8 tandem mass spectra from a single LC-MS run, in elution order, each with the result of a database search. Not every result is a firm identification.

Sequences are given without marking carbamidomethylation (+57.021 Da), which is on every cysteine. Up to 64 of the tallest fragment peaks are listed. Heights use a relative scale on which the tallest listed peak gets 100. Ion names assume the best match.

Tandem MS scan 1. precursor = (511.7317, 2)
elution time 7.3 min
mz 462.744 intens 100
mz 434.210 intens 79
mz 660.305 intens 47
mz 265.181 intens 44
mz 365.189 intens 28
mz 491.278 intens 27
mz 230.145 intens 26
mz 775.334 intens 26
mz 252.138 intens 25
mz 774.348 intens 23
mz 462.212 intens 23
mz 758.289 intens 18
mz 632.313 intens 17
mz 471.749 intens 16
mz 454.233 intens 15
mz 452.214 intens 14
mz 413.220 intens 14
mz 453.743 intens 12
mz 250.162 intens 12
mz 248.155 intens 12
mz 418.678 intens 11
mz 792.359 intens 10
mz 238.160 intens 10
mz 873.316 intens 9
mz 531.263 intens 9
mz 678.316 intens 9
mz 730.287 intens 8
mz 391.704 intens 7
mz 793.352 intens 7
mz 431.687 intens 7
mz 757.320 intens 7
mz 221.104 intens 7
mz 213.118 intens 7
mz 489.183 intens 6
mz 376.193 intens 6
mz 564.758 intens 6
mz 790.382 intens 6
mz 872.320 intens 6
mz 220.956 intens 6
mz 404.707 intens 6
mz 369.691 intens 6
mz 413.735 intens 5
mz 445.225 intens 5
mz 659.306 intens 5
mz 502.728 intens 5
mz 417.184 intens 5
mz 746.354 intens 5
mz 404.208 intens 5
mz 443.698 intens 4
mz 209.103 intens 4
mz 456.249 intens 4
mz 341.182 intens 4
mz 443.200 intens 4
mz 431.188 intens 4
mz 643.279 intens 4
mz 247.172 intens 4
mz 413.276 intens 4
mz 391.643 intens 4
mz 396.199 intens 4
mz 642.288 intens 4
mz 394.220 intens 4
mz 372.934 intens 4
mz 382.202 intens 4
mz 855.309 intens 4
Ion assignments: {"y2 +NK(+4.03)": 265.181, "y3 +E": 394.220, "y4 +P": 491.278, "b2 +R(+6.02)S": 250.162, "b3 +D": 365.189, "b6 +S(+79.97)PE": 758.289, "b7 +N": 872.320, "y2-H2O": 247.172, "y2-NH3": 248.155, "b4-H3PO4": 434.210, "b5-H3PO4": 531.263, "b6-H3PO4": 660.305, "b7-H3PO4": 774.348, "b7-NH3": 855.309, "a6": 730.287, "p-H3PO4++": 462.744, "p-H2O++": 502.728}
Match: R(+6.02)SDS(+79.97)PENK(+4.03) [secure, 99%]
Backbone bonds with an ion: 6 of 7; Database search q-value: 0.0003; Protein: WW domain-containing adapter protein with coiled-coil (WAC, Q9BTA9)

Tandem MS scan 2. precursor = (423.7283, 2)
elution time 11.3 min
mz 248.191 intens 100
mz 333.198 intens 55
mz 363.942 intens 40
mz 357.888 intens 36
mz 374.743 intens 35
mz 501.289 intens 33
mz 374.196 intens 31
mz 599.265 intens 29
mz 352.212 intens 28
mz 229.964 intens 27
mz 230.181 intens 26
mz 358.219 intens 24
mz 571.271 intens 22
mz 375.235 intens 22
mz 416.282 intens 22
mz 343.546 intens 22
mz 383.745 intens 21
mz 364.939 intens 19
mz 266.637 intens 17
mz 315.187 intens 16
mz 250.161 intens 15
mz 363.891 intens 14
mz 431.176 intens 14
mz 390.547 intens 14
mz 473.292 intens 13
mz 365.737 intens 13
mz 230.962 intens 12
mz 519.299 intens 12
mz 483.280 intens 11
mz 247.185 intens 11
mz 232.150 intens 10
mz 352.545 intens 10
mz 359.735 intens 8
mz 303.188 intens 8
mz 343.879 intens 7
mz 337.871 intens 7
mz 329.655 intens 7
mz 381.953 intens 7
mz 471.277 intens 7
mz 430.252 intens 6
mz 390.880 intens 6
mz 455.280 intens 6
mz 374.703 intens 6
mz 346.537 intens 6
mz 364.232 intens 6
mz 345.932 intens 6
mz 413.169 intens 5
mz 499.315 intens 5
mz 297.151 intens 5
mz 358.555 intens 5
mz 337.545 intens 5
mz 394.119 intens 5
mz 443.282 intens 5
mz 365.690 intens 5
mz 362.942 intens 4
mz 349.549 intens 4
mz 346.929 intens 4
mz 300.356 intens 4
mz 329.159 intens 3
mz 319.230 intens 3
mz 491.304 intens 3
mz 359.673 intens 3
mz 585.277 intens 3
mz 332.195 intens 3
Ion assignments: {"y2 +PK(+4.03)": 248.191, "y3 +A": 319.230, "y4 +P": 416.282, "b2 +R(+6.02)S": 250.161, "b3 +T(+79.97)": 431.176, "b5 +PA": 599.265, "y2-H2O": 230.181, "y5-H3PO4": 499.315, "b2-H2O": 232.150, "b3-H3PO4": 333.198, "b3-H2O": 413.169, "b4-H3PO4": 430.252, "b5-H3PO4": 501.289, "a5": 571.271, "p-H3PO4++": 374.743}
Match: R(+6.02)ST(+79.97)PAPK(+4.03) [favoured, 75%]; or R(+6.02)S(+79.97)TPAPK(+4.03) [outside chance, 20%]
Same sequence; the site is what is uncertain.
Protein: E3 ubiquitin-protein ligase UBR5 (UBR5, O95071)

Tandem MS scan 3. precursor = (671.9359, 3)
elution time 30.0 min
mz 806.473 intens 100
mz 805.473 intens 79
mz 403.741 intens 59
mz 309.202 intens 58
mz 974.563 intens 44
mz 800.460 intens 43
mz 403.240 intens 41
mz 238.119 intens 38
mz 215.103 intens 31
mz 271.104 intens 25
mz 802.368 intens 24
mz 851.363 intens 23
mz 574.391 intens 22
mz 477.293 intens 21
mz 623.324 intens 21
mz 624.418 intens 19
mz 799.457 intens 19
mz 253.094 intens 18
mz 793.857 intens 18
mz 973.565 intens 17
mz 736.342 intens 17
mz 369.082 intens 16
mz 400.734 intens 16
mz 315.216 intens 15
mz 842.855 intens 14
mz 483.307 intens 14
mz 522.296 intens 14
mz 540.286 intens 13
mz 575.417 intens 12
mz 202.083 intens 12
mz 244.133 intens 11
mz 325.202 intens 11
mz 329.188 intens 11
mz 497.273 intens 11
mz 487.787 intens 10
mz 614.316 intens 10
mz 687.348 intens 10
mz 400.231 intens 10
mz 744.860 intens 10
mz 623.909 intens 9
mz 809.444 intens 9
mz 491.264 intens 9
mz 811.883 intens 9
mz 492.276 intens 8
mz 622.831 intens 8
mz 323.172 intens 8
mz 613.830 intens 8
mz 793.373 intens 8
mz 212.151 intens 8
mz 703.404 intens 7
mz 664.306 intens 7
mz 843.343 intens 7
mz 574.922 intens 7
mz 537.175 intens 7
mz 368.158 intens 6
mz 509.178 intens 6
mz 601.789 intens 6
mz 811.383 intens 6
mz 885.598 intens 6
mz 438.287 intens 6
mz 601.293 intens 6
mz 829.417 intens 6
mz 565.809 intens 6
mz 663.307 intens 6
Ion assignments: {"y3 +SSK(+4.03)": 325.202, "y4 +L": 438.287, "y6 +HQ": 703.404, "y7 +P": 800.460, "y7++": 400.734, "y10++ +PHS(+79.97)": 601.293, "b2 +DV": 215.103, "y12-H3PO4++": 664.306, "y14-H3PO4++": 736.342, "y15-H3PO4++": 793.857, "y16-H3PO4++": 851.363, "y10++ iso1": 601.789}
Match: DVDDGSGS(+79.97)PHS(+79.97)PHQLSSK(+4.03) [probable, 90%]
Backbone bonds with an ion: 6 of 17; Protein: Serine/threonine-protein kinase WNK1 (WNK1, Q9H4A3)

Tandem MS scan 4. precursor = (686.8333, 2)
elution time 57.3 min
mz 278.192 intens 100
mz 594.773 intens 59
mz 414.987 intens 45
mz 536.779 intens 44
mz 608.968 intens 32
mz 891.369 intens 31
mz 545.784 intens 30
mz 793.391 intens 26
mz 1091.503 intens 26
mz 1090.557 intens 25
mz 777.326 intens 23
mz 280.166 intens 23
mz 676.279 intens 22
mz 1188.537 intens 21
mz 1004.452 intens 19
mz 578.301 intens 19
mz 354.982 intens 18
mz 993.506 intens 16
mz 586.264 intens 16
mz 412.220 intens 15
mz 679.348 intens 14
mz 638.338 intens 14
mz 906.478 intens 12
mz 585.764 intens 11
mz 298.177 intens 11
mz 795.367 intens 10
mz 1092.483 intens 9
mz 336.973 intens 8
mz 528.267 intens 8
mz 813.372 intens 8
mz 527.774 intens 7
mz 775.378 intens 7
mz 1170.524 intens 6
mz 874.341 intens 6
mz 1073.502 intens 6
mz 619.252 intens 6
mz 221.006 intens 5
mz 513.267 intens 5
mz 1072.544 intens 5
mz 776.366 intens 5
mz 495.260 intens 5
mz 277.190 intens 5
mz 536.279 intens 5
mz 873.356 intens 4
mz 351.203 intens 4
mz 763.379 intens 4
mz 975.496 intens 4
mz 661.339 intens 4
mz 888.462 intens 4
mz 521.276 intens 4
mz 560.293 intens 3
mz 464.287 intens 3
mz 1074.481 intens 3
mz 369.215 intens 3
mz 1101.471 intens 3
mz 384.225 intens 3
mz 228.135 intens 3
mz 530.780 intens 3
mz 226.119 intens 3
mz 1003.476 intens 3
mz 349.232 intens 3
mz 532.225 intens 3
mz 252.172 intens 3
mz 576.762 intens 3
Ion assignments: {"y2 +PR(+6.02)": 278.192, "y4 +SS(+79.97)": 532.225, "y5 +S": 619.252, "y6 +G": 676.279, "y7 +T": 777.326, "y8 +N": 891.369, "y9 +L": 1004.452, "y11 +PS": 1188.537, "y11++": 594.773, "b4": 369.215, "y5-H3PO4": 521.276, "y6-H3PO4": 578.301, "y7-H3PO4": 679.348, "y8-H3PO4": 793.391, "y8-H2O": 873.356, "y8-NH3": 874.341, "y9-H3PO4": 906.478, "y10-H3PO4": 993.506, "y11-H3PO4": 1090.557, "y11-H2O": 1170.524, "y11-H3PO4++": 545.784, "y11-H2O++": 585.764, "y11-NH3++": 586.264, "b4-H2O": 351.203, "b5-H2O": 464.287, "int. LN": 228.135, "int. LPS-H2O": 280.166, "int. LPS": 298.177, "int. PSLN": 412.220, "int. PSLNT": 513.267}
Match: ALPSLNTGSSS(+79.97)PR(+6.02) [probable, 95%]
Backbone bonds with an ion: 8 of 12; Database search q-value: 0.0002; Protein: TRAF-type zinc finger domain-containing protein 1 (TRAFD1, O14545)

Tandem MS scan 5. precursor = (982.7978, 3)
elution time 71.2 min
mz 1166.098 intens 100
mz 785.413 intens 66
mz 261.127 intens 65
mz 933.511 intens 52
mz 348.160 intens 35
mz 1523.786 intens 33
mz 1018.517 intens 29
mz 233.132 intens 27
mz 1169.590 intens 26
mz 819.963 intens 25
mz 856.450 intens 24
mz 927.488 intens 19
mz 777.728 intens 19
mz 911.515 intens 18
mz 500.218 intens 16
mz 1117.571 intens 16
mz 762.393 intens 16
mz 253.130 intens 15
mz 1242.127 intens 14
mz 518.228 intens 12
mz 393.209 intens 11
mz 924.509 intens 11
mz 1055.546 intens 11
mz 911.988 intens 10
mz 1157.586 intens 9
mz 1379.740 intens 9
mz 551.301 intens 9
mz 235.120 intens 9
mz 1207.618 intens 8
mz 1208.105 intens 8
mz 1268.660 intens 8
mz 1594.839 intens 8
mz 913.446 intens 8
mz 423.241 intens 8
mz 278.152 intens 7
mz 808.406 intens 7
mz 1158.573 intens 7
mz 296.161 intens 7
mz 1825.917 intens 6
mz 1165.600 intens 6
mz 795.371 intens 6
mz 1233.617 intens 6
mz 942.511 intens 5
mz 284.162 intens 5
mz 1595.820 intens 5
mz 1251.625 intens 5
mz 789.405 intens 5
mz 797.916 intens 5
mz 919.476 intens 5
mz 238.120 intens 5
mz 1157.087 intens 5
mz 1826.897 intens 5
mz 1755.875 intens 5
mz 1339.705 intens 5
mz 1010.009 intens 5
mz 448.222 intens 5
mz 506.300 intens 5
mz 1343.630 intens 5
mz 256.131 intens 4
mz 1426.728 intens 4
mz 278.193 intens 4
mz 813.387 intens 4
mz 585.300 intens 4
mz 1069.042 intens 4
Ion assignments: {"y3 +QNR(+6.02)": 423.241, "y4 +Q": 551.301, "y6 +PH": 785.413, "y6++": 393.209, "y7 +A": 856.450, "y8 +A": 927.488, "y9 +Q": 1055.546, "y10 +N": 1169.590, "y10++": 585.300, "y11 +V": 1268.660, "y12 +A": 1339.705, "y13 +S": 1426.728, "y14 +P": 1523.786, "y14++": 762.393, "y15++ +A": 797.916, "y17++ +AC": 913.446, "y19++ +PI": 1018.517, "y20++ +T": 1069.042, "y21++ +P": 1117.571, "y22++ +P": 1166.098, "y25++ +SST(+79.97)": 1343.630, "b2 +M(+15.99)L": 261.127, "b3 +S": 348.160, "y11-NH3": 1251.625, "y15-NH3++": 789.405, "y19-NH3++": 1010.009, "y22-H2O++": 1157.087, "y22-NH3++": 1157.586, "y23-H3PO4++": 1207.618, "b3-CH4SO": 284.162, "b5-H3PO4": 518.228, "b8-H3PO4": 813.387, "a2": 233.132, "int. PH": 235.120, "int. APS-H2O": 238.120, "int. APS": 256.131, "int. PPT-H2O": 278.152, "int. PPT": 296.161, "int. PPTPI": 506.300}
Match: M(+15.99)LSST(+79.97)PPTPIACAPSAVNQAAPHQQNR(+6.02) [favoured, 80%]; or M(+15.99)LSS(+79.97)TPPTPIACAPSAVNQAAPHQQNR(+6.02) [outside chance, 10%]; or M(+15.99)LS(+79.97)STPPTPIACAPSAVNQAAPHQQNR(+6.02) [outside chance, 5%]
Same sequence; the site is what is uncertain.
Protein: Nuclear receptor corepressor 1 (NCOR1, O75376)

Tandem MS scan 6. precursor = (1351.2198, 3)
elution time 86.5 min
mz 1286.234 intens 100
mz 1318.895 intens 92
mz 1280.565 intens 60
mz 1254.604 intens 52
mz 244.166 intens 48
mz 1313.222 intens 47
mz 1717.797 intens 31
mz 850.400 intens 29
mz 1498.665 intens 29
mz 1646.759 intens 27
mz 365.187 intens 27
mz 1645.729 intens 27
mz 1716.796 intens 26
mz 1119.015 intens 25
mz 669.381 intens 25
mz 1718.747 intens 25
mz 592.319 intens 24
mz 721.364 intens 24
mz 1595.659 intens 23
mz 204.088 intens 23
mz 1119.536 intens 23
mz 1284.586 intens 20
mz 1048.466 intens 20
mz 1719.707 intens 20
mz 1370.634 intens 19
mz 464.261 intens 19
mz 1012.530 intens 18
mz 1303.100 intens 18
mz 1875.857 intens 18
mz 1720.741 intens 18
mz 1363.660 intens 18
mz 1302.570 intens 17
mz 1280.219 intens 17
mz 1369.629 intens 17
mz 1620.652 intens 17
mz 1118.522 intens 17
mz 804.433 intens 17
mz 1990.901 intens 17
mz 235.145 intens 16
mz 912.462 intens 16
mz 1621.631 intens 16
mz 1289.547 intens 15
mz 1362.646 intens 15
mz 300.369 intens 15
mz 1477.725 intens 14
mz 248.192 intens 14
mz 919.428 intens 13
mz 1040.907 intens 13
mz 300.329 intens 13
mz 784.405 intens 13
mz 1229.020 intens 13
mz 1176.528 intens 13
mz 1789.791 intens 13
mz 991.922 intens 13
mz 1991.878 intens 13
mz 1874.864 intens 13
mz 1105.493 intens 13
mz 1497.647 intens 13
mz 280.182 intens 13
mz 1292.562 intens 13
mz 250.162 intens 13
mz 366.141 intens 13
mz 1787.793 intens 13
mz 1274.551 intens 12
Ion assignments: {"y2 +EK(+4.03)": 280.182, "y5 +EFL": 669.381, "y6 +D": 784.405, "y7 +Q": 912.462, "y10 +NEV": 1254.604, "y11 +D": 1369.629, "y12 +E": 1498.665, "y13 +F": 1645.729, "y14 +A": 1716.796, "y15 +A": 1787.793, "y16 +S": 1874.864, "y19++ +NK(+4.03)D": 1118.522, "b2 +R(+6.02)S": 250.162, "b3 +D": 365.187, "b4 +V": 464.261, "b5 +Q": 592.319, "b6 +E": 721.364, "b7 +E": 850.400, "b8-H3PO4": 919.428, "b9-H3PO4": 1048.466, "b10-H3PO4": 1105.493, "y19++ iso1": 1119.015, "y11 iso1": 1370.634, "y14 iso1": 1717.797, "y16 iso1": 1875.857}
Match: R(+6.02)SDVQEES(+79.97)EGS(+79.97)DTDDNK(+4.03)DSAAFEDNEVQDEFLEK(+4.03) [uncertain, 55%]; or R(+6.02)SDVQEES(+79.97)EGSDT(+79.97)DDNK(+4.03)DSAAFEDNEVQDEFLEK(+4.03) [outside chance, 35%]; or R(+6.02)SDVQEES(+79.97)EGSDTDDNK(+4.03)DS(+79.97)AAFEDNEVQDEFLEK(+4.03) [outside chance, 5%]
Same sequence; the site is what is uncertain.
Protein: Tyrosine-protein kinase BAZ1B (BAZ1B, Q9UIG0)

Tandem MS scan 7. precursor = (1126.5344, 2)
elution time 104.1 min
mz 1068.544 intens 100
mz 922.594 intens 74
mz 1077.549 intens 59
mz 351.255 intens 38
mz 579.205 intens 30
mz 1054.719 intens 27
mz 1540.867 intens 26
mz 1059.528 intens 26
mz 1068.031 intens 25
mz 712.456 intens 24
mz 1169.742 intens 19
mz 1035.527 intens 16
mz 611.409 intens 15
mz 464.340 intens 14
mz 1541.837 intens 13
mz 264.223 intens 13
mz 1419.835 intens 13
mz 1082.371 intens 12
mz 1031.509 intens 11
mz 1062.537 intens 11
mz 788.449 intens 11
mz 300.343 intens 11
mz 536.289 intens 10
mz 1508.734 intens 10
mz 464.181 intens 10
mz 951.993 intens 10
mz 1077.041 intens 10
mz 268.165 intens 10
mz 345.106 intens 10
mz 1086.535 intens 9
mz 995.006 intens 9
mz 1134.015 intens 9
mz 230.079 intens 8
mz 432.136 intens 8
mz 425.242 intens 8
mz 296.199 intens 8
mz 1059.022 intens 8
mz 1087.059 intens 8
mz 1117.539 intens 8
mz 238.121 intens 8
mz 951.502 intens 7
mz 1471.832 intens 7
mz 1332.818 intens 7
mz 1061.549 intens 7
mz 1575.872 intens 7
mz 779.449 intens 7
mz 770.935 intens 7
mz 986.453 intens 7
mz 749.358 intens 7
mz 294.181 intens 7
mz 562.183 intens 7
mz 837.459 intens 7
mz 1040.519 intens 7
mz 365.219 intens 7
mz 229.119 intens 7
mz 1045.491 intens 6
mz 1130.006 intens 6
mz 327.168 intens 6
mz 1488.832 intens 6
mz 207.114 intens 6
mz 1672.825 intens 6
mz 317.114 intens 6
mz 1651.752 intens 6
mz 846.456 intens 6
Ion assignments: {"y2 +LK(+4.03)": 264.223, "y3 +S": 351.255, "y4 +L": 464.340, "y5 +F": 611.409, "y6 +T": 712.456, "y8 +PI": 922.594, "y9 +K(+4.03)": 1054.719, "y10 +D": 1169.742, "y11 +Y": 1332.818, "y12 +S": 1419.835, "b4": 464.181, "b5 +D": 579.205, "y14-H3PO4++": 788.449, "b5-NH3": 562.183, "a2": 207.114, "p-H3PO4++": 1077.549, "p-H2O++": 1117.539, "int. ND": 230.079, "int. NDD": 345.106, "int. SNDD": 432.136}
Match: FSNDDSS(+79.97)SYDK(+4.03)PITFLSLK(+4.03) [favoured, 75%]; or FSNDDS(+79.97)SSYDK(+4.03)PITFLSLK(+4.03) [outside chance, 20%]
Same sequence; the site is what is uncertain.
Protein: Ral GTPase-activating protein subunit beta (RALGAPB, Q86X10)

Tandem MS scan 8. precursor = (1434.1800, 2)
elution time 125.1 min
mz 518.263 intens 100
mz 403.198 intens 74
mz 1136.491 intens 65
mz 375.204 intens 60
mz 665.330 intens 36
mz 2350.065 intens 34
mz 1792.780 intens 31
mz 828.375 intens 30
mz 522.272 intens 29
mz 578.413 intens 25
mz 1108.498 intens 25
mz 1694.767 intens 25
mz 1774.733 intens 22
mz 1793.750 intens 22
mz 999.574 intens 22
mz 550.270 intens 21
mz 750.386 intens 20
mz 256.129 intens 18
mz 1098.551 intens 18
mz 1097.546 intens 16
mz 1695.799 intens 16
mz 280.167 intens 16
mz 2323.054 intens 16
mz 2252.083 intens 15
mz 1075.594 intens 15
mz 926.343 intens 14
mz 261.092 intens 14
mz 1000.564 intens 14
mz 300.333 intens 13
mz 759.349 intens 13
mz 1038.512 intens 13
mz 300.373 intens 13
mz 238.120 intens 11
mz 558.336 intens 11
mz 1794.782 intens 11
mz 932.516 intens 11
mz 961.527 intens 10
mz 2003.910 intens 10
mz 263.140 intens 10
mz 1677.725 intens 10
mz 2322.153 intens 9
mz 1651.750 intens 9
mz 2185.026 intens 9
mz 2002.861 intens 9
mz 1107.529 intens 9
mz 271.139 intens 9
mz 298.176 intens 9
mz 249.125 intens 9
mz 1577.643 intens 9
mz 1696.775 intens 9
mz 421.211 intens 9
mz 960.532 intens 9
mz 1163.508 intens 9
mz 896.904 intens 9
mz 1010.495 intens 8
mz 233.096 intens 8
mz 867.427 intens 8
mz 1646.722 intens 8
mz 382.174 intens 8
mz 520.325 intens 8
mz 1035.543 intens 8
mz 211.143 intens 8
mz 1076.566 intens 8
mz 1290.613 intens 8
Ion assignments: {"y2 +FP": 263.140, "y4 +TG": 421.211, "y5 +P": 518.263, "y6 +F": 665.330, "y10": 1075.594, "b6": 759.349, "b7 +S(+79.97)": 926.343, "b9 +PL": 1136.491, "b13": 1577.643, "b15 +SQ": 1792.780, "b17 +PL": 2002.861, "b20 +SLF": 2350.065, "y4-H2O": 403.198, "y9-H2O": 960.532, "b7-H3PO4": 828.375, "b9-H3PO4": 1038.512, "b14-H2O": 1646.722, "b15-H3PO4": 1694.767, "b15-H2O": 1774.733, "b19-H2O": 2185.026, "b20-H3PO4": 2252.083, "a9": 1108.498, "int. PL": 211.143, "int. PTG-H2O": 238.120, "int. PTG": 256.129, "int. PLS-H2O": 280.167, "int. PLS": 298.176, "y9-H2O iso1": 961.527}
Match: NFDGYR(+6.02)S(+79.97)PLPTNESQPLSLFPTGFP [probable, 90%]
Backbone bonds with an ion: 10 of 24; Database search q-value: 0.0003; Protein: BCAS3 microtubule associated cell migration factor (BCAS3, Q9H6U6)

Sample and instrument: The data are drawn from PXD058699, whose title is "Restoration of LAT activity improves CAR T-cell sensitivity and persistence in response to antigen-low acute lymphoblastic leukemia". Organism: Homo sapiens. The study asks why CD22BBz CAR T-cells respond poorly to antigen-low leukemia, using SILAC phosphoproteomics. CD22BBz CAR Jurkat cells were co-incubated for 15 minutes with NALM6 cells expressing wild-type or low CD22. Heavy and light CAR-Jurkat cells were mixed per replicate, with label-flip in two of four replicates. Sample conditions: strain: Jurkat (CD22BBz CAR clone) co-incubated with NALM6; material: cells; time: 15 min co-incubation; extract: phosphopeptides (TiO2 and Fe-NTA enrichment); fraction: high pH fraction 11. Digestion was done with trypsin. The instrument in this experiment was Q Exactive HF-X; ions were fragmented by HCD.